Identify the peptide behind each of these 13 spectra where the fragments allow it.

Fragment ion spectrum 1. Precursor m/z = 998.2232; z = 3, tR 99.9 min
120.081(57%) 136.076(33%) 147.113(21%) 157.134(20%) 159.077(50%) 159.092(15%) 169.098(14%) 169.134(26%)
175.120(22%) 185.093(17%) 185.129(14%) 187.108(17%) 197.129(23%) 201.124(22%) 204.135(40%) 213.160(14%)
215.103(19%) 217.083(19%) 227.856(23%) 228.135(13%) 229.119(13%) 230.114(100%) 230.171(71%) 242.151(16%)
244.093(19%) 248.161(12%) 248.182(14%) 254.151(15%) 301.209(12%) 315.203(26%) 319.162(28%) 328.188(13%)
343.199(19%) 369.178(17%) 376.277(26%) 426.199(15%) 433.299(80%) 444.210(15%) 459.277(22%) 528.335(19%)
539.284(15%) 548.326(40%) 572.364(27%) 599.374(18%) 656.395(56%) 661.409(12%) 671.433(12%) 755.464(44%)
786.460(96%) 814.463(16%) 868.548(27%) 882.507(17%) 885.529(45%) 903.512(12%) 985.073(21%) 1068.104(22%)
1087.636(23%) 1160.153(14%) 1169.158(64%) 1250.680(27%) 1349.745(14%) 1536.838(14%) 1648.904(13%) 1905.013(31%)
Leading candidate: TGAIVDVPVGDELLGRVVDALGNAIDGK[TMT6plex]
Estimated confidence: 0.90
Mass error: +1.1 ppm
Share of listed intensity explained: 37%
Peak annotations: b(2) = 159.08 | b(3) = 230.11 | tag ion = 230.17 | internal GAI = 242.15 | internal PVG = 254.15 | a(4) = 315.20 | internal IVD = 328.19 | b(4) = 343.20 | internal PVGD = 369.18 | y(1) = 376.28 | y(2) = 433.30 | b(6)-H2O = 539.28 | y(3) = 548.33 | y(4) = 661.41 | y(7) = 903.51 | y(17)^2 = 985.07 | y(9) = 1087.64 | y(21)-H2O^2 = 1160.15 | y(21)^2 = 1169.16

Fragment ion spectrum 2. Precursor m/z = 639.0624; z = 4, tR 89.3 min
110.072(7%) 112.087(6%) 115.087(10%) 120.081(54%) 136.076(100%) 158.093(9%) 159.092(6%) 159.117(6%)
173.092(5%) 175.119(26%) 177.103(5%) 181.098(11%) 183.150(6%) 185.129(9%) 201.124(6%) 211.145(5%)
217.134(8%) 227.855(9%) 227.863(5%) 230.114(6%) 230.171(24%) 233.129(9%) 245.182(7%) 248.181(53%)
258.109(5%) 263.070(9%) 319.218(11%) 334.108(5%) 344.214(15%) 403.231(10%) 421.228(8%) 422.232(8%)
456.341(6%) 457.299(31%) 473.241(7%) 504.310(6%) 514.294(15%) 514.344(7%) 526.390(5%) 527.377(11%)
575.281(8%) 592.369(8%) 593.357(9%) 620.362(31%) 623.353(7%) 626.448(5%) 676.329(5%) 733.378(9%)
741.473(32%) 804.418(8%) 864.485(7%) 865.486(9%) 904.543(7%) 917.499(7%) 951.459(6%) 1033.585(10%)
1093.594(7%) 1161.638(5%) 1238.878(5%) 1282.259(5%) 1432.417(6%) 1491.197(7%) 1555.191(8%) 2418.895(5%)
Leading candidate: [TMT6plex]-NLYPFIDM[Oxidation]AYQGFATGDIDR via the M+1 peak
Estimated confidence: 0.85
Other candidates: something else (confidence 0.15)
Share of listed intensity explained: 49%
Peak annotations: R-NH3 immonium = 112.09 | F immonium = 120.08 | Y immonium = 136.08 | y(1)-NH3 = 158.09 | internal AT = 173.09 | y(1) = 175.12 | internal ATG = 230.11 | tag ion = 230.17 | internal DM[Oxidation] = 263.07 | internal DM[Oxidation]A = 334.11 | b(1) = 344.21 | y(3) = 403.23 | b(2) = 457.30 | internal PFID = 473.24 | y(5) = 575.28 | a(3) = 592.37 | b(3) = 620.36 | y(6) = 676.33 | b(5) = 864.49 | b(5) iso1 = 865.49 | y(9) = 951.46

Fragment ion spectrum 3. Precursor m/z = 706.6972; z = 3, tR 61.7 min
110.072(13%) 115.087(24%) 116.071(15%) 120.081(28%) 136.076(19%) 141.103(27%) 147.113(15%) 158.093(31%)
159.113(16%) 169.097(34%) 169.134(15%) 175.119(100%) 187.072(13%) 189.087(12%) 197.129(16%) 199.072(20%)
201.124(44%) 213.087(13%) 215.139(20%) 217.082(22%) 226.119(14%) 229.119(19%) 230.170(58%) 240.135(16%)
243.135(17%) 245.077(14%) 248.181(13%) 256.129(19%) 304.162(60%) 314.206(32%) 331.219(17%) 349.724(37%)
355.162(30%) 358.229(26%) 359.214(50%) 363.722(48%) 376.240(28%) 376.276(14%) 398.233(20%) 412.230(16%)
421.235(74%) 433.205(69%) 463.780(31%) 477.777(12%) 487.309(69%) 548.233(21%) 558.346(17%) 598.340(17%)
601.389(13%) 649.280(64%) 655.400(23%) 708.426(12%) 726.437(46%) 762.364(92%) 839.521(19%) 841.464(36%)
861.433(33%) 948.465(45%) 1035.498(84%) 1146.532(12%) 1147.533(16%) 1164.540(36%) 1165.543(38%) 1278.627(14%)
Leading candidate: EK[TMT6plex]PAADLESSVLTDEER
Estimated confidence: 0.90
Other candidates: K[TMT6plex]EPAADLESSVLTDEER (confidence 0.05)
The peaks leave doubt about the order of one residue pair.
Mass error: +0.3 ppm
Share of listed intensity explained: 74%
Peak annotations, assuming the first: internal PA-CO = 141.10 | y(1)-NH3 = 158.09 | internal PA = 169.10 | y(1) = 175.12 | internal AD = 187.07 | internal ES-CO = 189.09 | internal LT-H2O = 197.13 | internal ES-H2O = 199.07 | internal DL-CO = 201.12 | internal LT = 215.14 | internal ES = 217.08 | internal DL = 229.12 | tag ion = 230.17 | internal PAA = 240.14 | internal LE = 243.14 | internal DE = 245.08 | y(2) = 304.16 | internal VLT = 314.21 | internal PAAD = 355.16 | b(5)^2 = 363.72 | b(6)-H2O^2 = 412.23 | b(6)^2 = 421.24 | y(3) = 433.21 | b(7)^2 = 477.78 | b(2) = 487.31 | y(4) = 548.23 | y(5) = 649.28 | b(4) = 655.40 | b(5)-H2O = 708.43 | b(5) = 726.44 | y(6) = 762.36 | b(6) = 841.46 | y(7) = 861.43 | y(8) = 948.47 | y(9) = 1035.50 | y(10)-H2O = 1146.53 | y(10)-H2O iso1 = 1147.53 | y(10) = 1164.54 | y(10) iso1 = 1165.54

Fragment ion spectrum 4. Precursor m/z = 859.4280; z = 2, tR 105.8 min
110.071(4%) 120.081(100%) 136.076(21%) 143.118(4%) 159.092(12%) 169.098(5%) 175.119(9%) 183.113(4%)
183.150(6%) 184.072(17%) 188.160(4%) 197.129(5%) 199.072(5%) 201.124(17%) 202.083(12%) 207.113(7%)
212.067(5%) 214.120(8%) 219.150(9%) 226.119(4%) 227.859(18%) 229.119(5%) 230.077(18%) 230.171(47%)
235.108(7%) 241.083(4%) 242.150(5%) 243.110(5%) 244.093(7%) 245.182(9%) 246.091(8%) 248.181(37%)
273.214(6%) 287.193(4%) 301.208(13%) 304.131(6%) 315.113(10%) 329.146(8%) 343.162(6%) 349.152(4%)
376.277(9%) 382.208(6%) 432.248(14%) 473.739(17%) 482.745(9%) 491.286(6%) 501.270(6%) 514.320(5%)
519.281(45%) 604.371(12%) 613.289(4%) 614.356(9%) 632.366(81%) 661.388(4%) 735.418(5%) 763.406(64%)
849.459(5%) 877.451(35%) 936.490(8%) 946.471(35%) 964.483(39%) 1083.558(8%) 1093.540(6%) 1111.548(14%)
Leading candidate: [TMT6plex]-AMSIMNSFVNDIF
Estimated confidence: 0.99
Mass error: -0.2 ppm
Share of listed intensity explained: 72%
Peak annotations: F immonium = 120.08 | internal SI-H2O = 183.11 | internal NS-H2O = 184.07 | internal SI = 201.12 | internal NS = 202.08 | internal SF-CO = 207.11 | internal VN = 214.12 | internal DI = 229.12 | internal ND = 230.08 | tag ion = 230.17 | internal SF = 235.11 | internal MN = 246.09 | a(1) = 273.21 | b(1) = 301.21 | internal VND = 329.15 | internal NDI = 343.16 | internal NSF = 349.15 | b(2) = 432.25 | a(3) = 491.29 | b(3)-H2O = 501.27 | b(3) = 519.28 | a(4) = 604.37 | b(4)-H2O = 614.36 | b(4) = 632.37 | b(5) = 763.41 | a(6) = 849.46 | b(6) = 877.45 | a(7) = 936.49 | b(7)-H2O = 946.47 | b(7) = 964.48 | a(8) = 1083.56 | b(8)-H2O = 1093.54 | b(8) = 1111.55

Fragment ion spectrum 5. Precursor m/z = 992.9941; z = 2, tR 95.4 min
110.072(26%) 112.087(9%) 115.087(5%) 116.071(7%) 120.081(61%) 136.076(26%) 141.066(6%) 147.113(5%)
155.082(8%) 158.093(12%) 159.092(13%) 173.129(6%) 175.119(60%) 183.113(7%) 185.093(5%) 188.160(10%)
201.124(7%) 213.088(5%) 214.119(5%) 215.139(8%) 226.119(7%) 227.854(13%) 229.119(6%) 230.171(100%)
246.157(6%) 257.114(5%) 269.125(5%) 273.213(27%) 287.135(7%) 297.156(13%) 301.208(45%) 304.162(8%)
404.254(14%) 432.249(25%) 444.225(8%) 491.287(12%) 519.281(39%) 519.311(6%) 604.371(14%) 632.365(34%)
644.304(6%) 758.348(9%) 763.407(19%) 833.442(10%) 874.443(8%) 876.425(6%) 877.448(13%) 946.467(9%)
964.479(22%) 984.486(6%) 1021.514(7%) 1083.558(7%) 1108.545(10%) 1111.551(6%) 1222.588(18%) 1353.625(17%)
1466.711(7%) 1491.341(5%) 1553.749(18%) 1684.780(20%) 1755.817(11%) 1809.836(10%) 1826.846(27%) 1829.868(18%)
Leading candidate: [TMT6plex]-AMSIMNSFVND[Dehydrated]IFER
Estimated confidence: 0.85
Other candidates: something else (confidence 0.15)
Mass error: -0.7 ppm
Share of listed intensity explained: 71%
Peak annotations: R-NH3 immonium = 112.09 | F immonium = 120.08 | y(1)-NH3 = 158.09 | internal SI-CO = 173.13 | y(1) = 175.12 | internal SI-H2O = 183.11 | internal SI = 201.12 | internal VN = 214.12 | tag ion = 230.17 | a(1) = 273.21 | y(2)-NH3 = 287.14 | b(1) = 301.21 | y(2) = 304.16 | a(2) = 404.25 | b(2) = 432.25 | a(3) = 491.29 | b(3) = 519.28 | a(4) = 604.37 | b(4) = 632.37 | y(5)-NH3 = 644.30 | y(6)-NH3 = 758.35 | b(5) = 763.41 | y(7) = 874.44 | b(6) = 877.45 | b(7)-H2O = 946.47 | b(7) = 964.48 | precursor-NH3^2 = 984.49 | y(8) = 1021.51 | a(8) = 1083.56 | y(9) = 1108.55 | b(8) = 1111.55 | y(10) = 1222.59 | y(11) = 1353.63 | y(12) = 1466.71 | y(13) = 1553.75 | y(14) = 1684.78

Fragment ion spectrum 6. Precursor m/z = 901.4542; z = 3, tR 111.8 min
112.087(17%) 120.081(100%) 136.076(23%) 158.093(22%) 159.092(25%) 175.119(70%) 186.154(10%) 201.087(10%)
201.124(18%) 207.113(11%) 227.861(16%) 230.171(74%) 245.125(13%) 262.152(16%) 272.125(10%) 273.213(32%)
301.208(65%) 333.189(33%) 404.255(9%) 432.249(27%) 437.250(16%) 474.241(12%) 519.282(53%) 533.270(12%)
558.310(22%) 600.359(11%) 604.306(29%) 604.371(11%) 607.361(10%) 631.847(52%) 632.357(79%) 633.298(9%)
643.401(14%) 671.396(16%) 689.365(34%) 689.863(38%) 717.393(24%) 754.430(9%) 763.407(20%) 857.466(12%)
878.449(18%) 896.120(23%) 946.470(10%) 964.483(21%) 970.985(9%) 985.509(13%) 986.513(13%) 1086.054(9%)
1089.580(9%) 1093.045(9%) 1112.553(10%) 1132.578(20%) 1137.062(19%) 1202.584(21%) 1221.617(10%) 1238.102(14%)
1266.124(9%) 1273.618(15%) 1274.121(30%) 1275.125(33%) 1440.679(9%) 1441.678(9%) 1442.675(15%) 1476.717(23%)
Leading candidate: [TMT6plex]-AMSIMNSFVN[Deamidated]DIFERIAAEASR
Estimated confidence: 0.90
Mass error: +0.0 ppm
Share of listed intensity explained: 63%
Peak annotations: R-NH3 immonium = 112.09 | F immonium = 120.08 | y(1)-NH3 = 158.09 | y(1) = 175.12 | internal AE = 201.09 | internal SI = 201.12 | tag ion = 230.17 | y(2)-NH3 = 245.13 | y(2) = 262.15 | internal AAE = 272.13 | a(1) = 273.21 | b(1) = 301.21 | y(3) = 333.19 | a(2) = 404.26 | b(2) = 432.25 | y(8)^2 = 437.25 | b(3) = 519.28 | y(5) = 533.27 | y(6) = 604.31 | y(11)^2 = 631.85 | y(12)^2 = 689.37 | y(12)^2 iso1 = 689.86 | y(7) = 717.39 | b(5) = 763.41 | b(7)-H2O = 946.47 | b(7) = 964.48 | y(9)-NH3 = 985.51 | y(9)-NH3 iso1 = 986.51 | b(18)-NH3^2 = 1112.55 | y(10)-NH3 = 1132.58 | b(11) = 1440.68 | b(11) iso1 = 1441.68 | b(11) iso2 = 1442.68

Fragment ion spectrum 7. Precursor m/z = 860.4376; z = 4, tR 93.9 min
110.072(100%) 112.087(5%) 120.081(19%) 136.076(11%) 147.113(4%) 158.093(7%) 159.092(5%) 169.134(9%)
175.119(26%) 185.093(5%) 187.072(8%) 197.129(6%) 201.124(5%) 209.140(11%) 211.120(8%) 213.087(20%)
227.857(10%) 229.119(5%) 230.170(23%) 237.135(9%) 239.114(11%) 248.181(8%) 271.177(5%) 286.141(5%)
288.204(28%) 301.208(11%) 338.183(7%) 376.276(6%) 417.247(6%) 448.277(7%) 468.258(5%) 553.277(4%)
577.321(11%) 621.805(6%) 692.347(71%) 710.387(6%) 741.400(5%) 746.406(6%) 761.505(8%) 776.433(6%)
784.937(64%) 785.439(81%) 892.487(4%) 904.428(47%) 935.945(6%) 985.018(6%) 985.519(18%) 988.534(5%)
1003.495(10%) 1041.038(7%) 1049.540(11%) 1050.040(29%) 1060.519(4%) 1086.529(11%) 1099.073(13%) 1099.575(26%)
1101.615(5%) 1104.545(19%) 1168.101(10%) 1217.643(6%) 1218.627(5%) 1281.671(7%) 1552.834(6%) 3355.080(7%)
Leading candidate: [TMT6plex]-AFEDPDVTHVEGEVDPVRDLEIISEELR via the M+1 peak
Estimated confidence: 0.99
Share of listed intensity explained: 85%
Peak annotations: H immonium = 110.07 | R-NH3 immonium = 112.09 | F immonium = 120.08 | y(1)-NH3 = 158.09 | internal PV-CO = 169.13 | y(1) = 175.12 | internal DP-CO = 185.09 | internal EG = 187.07 | internal PV = 197.13 | internal VT = 201.12 | internal HV-CO = 209.14 | internal TH-CO = 211.12 | internal DP = 213.09 | internal VE = 229.12 | tag ion = 230.17 | internal HV = 237.14 | internal TH = 239.11 | y(2)-NH3 = 271.18 | internal VEG = 286.14 | y(2) = 288.20 | b(1) = 301.21 | internal VTH = 338.18 | y(3) = 417.25 | b(2) = 448.28 | internal DPVR = 468.26 | b(3) = 577.32 | b(4) = 692.35 | internal PVRDLE = 710.39 | y(6) = 746.41 | y(13)^2 = 784.94 | y(13)^2 iso1 = 785.44 | b(6) = 904.43 | y(17)^2 = 985.02 | y(17)^2 iso1 = 985.52 | y(8) = 988.53 | b(7) = 1003.50 | y(18)^2 = 1049.54 | y(18)^2 iso1 = 1050.04 | b(8)-H2O = 1086.53 | y(19)^2 = 1099.07 | y(19)^2 iso1 = 1099.58 | y(9) = 1101.62 | b(8) = 1104.55

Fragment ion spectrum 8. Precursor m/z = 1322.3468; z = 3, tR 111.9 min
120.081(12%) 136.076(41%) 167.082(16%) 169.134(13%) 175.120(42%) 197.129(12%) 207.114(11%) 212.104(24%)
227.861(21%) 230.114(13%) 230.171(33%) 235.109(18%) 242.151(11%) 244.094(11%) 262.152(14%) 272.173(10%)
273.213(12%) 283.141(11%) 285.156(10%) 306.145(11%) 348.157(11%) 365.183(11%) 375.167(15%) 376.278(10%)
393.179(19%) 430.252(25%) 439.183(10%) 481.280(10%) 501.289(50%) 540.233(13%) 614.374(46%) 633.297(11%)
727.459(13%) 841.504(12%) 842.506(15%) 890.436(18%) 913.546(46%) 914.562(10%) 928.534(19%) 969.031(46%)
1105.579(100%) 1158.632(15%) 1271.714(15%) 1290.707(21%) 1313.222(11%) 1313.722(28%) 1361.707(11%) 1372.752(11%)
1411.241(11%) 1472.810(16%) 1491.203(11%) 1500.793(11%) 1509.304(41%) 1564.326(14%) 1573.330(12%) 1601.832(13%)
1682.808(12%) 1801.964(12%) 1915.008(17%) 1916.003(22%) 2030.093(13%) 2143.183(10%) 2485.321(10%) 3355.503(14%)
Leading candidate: ASAYALQDQPVVNAVIDGTDIVYRDYVDISVAVATPR
Estimated confidence: 0.90
Mass error: -0.8 ppm
Share of listed intensity explained: 49%
Peak annotations: Y immonium = 136.08 | internal PV-CO = 169.13 | y(1) = 175.12 | internal PV = 197.13 | internal AY-CO = 207.11 | b(3)-H2O = 212.10 | b(3) = 230.11 | internal AY = 235.11 | internal LQ = 242.15 | internal QD = 244.09 | y(2) = 272.17 | internal VNA = 285.16 | internal AYA = 306.15 | a(4) = 365.18 | b(4)-H2O = 375.17 | b(4) = 393.18 | internal PVVNA = 481.28 | y(9) = 913.55 | y(17)^2 = 969.03 | y(20)^2 = 1105.58 | y(12) = 1290.71 | y(25)^2 = 1361.71 | y(26)^2 = 1411.24 | y(28)-NH3^2 = 1500.79 | y(28)^2 = 1509.30 | y(29)-H2O^2 = 1564.33 | y(29)^2 = 1573.33

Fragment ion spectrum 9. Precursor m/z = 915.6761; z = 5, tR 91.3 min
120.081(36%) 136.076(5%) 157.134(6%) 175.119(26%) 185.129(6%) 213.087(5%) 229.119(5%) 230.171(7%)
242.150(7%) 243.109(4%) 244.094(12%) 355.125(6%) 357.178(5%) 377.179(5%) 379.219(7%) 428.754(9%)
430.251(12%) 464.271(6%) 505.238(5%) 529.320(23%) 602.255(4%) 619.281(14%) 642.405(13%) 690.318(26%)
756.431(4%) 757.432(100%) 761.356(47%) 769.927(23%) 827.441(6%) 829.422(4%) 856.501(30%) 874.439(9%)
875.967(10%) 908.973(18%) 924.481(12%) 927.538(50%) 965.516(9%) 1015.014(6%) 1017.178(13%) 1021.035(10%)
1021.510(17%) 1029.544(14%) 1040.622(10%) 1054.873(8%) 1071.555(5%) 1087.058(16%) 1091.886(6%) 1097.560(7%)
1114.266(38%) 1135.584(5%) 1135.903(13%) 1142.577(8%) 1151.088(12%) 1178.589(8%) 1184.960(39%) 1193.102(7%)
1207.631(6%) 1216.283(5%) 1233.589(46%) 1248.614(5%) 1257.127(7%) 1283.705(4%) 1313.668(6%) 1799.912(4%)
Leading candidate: [TMT6plex]-AEVLDVALQDQIYDQLAQLRPRPSIYDPDFIAANQSDR via the M+1 peak
Estimated confidence: 0.95
Share of listed intensity explained: 77%
Peak annotations: F immonium = 120.08 | Y immonium = 136.08 | internal AL-CO = 157.13 | y(1) = 175.12 | internal AL = 185.13 | internal DP = 213.09 | internal EV = 229.12 | tag ion = 230.17 | internal LQ = 242.15 | internal NQ = 243.11 | internal QD = 244.09 | internal LQD = 357.18 | y(3) = 377.18 | b(2) = 430.25 | y(4) = 505.24 | b(3) = 529.32 | y(5)-NH3 = 602.26 | y(5) = 619.28 | b(4) = 642.41 | y(6) = 690.32 | b(5) = 757.43 | y(7) = 761.36 | b(6) = 856.50 | y(8) = 874.44 | y(24)^3 = 924.48 | b(7) = 927.54 | y(26)^3 = 1017.18 | y(9) = 1021.51 | b(8) = 1040.62 | y(27)^3 = 1054.87 | y(28)^3 = 1097.56 | b(27)^3 = 1114.27 | y(29)^3 = 1135.90 | y(30)^3 = 1178.59 | b(29)^3 = 1184.96 | y(31)^3 = 1216.28 | y(11) = 1233.59 | y(22)-NH3^2 = 1257.13 | b(10) = 1283.71 | y(23)-NH3^2 = 1313.67

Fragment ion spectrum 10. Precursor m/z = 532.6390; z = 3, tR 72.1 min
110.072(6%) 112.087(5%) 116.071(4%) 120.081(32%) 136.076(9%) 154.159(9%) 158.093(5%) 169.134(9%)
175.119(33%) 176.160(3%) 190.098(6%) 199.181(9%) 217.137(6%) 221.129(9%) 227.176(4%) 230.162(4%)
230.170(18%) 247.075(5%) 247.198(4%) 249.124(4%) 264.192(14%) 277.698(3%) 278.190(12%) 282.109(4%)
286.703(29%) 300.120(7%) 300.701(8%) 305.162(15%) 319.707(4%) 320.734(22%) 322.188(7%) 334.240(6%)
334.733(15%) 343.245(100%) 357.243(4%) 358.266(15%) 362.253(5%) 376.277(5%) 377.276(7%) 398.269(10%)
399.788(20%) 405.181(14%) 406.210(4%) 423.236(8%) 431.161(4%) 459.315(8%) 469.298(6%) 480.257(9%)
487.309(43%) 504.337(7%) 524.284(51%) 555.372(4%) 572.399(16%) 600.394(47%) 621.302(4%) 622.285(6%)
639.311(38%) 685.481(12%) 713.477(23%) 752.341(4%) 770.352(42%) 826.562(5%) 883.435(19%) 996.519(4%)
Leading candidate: K[TMT6plex]ELLLMDTTFR
Estimated confidence: 0.70
Other candidates: [TMT6plex]-KELLLMDTTFR (confidence 0.30)
The doubt is over which residue is modified.
Peak annotations, assuming the first: R-NH3 immonium = 112.09 | F immonium = 120.08 | y(1)-NH3 = 158.09 | y(1) = 175.12 | internal LL-CO = 199.18 | internal TF-CO = 221.13 | internal LL = 227.18 | tag ion = 230.17 | internal MD = 247.08 | internal TF = 249.12 | b(3)^2 = 300.70 | y(2)-NH3 = 305.16 | y(2) = 322.19 | b(4)^2 = 357.24 | y(3)-NH3 = 406.21 | y(3) = 423.24 | a(2) = 459.32 | b(2)-H2O = 469.30 | b(2) = 487.31 | y(4) = 524.28 | a(3) = 572.40 | b(3) = 600.39 | y(5)-H2O = 621.30 | y(5)-NH3 = 622.29 | y(5) = 639.31 | a(4) = 685.48 | b(4) = 713.48 | y(6)-H2O = 752.34 | y(6) = 770.35 | b(5) = 826.56 | y(7) = 883.44 | y(8) = 996.52

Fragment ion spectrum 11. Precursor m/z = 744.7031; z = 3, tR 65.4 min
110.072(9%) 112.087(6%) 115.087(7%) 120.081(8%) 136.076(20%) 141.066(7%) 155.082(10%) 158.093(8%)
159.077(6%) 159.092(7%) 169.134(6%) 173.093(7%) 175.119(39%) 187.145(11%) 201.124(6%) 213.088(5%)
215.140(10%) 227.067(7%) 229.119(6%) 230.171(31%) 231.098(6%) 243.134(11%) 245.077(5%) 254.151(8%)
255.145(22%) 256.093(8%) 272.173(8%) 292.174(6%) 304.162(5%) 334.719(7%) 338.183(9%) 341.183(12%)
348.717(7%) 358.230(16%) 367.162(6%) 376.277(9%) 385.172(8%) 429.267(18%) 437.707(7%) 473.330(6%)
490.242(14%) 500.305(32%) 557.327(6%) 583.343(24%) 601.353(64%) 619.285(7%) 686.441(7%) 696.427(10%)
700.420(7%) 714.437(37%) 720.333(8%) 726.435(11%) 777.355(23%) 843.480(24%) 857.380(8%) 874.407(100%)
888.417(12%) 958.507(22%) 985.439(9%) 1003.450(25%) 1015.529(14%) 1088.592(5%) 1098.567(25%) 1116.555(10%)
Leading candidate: [TMT6plex]-QAATLEN[Deamidated]GTIEPGTEWER
Estimated confidence: 0.99
Mass error: -1.5 ppm
Share of listed intensity explained: 77%
Peak annotations: R-NH3 immonium = 112.09 | internal GT-H2O = 141.07 | internal PG = 155.08 | y(1)-NH3 = 158.09 | internal GT = 159.08 | W immonium = 159.09 | internal AT = 173.09 | y(1) = 175.12 | internal TL-CO = 187.15 | internal TE-H2O = 213.09 | internal TL = 215.14 | internal EN[Deamidated]-H2O = 227.07 | tag ion = 230.17 | internal TE = 231.10 | internal LE = 243.13 | internal EN[Deamidated] = 245.08 | y(2) = 304.16 | b(1) = 358.23 | internal EPGT = 385.17 | b(2) = 429.27 | y(7)^2 = 437.71 | y(3) = 490.24 | b(3) = 500.31 | b(4)-H2O = 583.34 | b(4) = 601.35 | y(4) = 619.29 | a(5) = 686.44 | b(5)-H2O = 696.43 | b(5) = 714.44 | y(5) = 720.33 | y(6) = 777.36 | b(6) = 843.48 | y(7)-NH3 = 857.38 | y(7) = 874.41 | b(7) = 958.51 | y(8)-H2O = 985.44 | y(8) = 1003.45 | b(8) = 1015.53 | b(9)-H2O = 1098.57 | precursor^2 = 1116.56

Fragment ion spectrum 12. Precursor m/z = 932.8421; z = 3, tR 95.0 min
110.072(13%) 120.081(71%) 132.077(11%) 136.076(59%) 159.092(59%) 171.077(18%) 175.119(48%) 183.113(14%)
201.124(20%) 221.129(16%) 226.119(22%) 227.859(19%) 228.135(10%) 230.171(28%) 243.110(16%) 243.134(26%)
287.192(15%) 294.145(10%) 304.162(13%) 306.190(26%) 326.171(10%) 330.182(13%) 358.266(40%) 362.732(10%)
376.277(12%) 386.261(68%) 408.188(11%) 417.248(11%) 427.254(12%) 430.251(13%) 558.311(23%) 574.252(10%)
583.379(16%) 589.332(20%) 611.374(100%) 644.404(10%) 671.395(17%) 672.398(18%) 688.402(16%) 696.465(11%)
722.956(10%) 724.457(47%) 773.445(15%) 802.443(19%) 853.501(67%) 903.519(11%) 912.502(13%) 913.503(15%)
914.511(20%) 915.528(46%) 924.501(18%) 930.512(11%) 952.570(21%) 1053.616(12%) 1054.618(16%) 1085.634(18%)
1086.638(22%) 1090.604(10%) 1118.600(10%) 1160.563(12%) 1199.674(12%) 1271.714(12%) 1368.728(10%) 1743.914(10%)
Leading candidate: [TMT6plex]-GVPQIEVTFDIDAN[Ammonia-loss]GILNVTALER
Estimated confidence: 0.35
Other candidates: something else (confidence 0.65)
Peak annotations: F immonium = 120.08 | y(1) = 175.12 | internal VT-H2O = 183.11 | internal VT = 201.12 | internal PQ = 226.12 | internal LN = 228.14 | tag ion = 230.17 | internal IE = 243.13 | b(1) = 287.19 | y(2) = 304.16 | a(2) = 358.27 | b(2) = 386.26 | y(3) = 417.25 | a(4) = 583.38 | y(5) = 589.33 | b(4) = 611.37 | y(6) = 688.40 | a(5) = 696.47 | b(5) = 724.46 | y(7) = 802.44 | b(6) = 853.50 | y(8) = 915.53 | b(7) = 952.57 | b(8) = 1053.62 | b(8) iso1 = 1054.62 | y(10) = 1085.63 | y(10) iso1 = 1086.64 | y(13) = 1368.73

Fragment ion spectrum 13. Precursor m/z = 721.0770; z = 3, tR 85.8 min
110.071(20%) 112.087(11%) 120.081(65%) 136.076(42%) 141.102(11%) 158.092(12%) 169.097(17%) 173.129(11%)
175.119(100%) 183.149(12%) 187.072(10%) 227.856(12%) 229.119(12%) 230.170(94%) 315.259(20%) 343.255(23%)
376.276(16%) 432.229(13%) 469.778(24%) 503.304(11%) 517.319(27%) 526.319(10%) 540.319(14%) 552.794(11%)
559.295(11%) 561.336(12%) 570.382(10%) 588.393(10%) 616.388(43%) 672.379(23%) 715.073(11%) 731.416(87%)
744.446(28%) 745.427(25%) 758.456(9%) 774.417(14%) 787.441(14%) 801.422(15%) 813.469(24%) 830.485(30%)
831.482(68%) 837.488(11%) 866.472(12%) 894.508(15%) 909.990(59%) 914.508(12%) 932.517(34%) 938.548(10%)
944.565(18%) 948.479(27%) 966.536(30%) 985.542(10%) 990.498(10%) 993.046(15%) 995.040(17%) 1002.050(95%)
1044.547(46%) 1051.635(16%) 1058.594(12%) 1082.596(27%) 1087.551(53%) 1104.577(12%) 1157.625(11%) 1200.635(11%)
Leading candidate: not identified

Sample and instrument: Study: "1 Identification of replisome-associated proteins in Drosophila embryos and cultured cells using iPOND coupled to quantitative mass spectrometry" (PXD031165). The sample was sourced from Drosophila melanogaster. iPOND (isolation of proteins on nascent DNA) coupled to TMT quantitative proteomics was used to identify replication fork-associated proteins in post-MZT Drosophila embryos and cultured S2 cells. EdU pulse-labelled samples were compared with thymidine chase controls across biological replicates multiplexed in one TMT experiment per system. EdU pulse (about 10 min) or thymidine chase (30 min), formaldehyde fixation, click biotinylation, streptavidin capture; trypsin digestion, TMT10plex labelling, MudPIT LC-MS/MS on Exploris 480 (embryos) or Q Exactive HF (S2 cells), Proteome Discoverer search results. Conditions of this sample: extract: iPOND streptavidin pull-down of EdU-labelled nascent chromatin; multiplexed conditions: EdU pulse and thymidine chase replicates. The proteins were cleaved with trypsin. Peptides were fragmented with HCD.